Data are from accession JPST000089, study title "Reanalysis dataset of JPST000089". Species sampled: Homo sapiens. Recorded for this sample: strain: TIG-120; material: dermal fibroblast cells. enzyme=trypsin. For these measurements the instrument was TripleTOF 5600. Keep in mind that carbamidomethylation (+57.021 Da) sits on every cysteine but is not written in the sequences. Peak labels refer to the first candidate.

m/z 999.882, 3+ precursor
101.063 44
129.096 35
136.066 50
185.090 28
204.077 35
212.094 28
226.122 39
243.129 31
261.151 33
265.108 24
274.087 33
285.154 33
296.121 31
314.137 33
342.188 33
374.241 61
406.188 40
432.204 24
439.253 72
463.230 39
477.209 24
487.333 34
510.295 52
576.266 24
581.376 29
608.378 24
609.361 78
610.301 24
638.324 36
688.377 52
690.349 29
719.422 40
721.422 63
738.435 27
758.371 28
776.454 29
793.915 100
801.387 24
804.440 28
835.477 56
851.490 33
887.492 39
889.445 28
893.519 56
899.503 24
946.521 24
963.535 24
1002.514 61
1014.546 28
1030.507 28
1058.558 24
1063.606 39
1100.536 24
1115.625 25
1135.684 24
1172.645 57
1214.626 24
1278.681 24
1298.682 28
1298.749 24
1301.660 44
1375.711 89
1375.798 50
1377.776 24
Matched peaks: 261.15 y(2), 285.15 b(3), 314.14 int PSE, 374.24 y(3), 477.21 int QNYA, 487.33 y(4), 510.30 int PLLDA, 608.38 b(6), 609.36 int PLLDAV, 688.38 y(12)++, 721.42 y(6), 793.92 y(14)++, 835.48 y(7), 893.52 b(9), 963.54 y(8), 1278.68 y(11), 1298.68 b(12), 1375.71 y(12)
Match: GVQPLLDAVLEYLPNPSEVQNYAILNK
Chance of being right: 0.99
Share of listed intensity explained: 36%; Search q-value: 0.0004; Source protein: Elongation factor G, mitochondrial (GFM1, Q96RP9); Location: 305-331; Taxon: Homo sapiens; Order not fixed by the main ion series: G1-Q3, P4-L6, D7-V9, L10-Y12, P14-N15, S17-V19, Y22-A23, N26-K27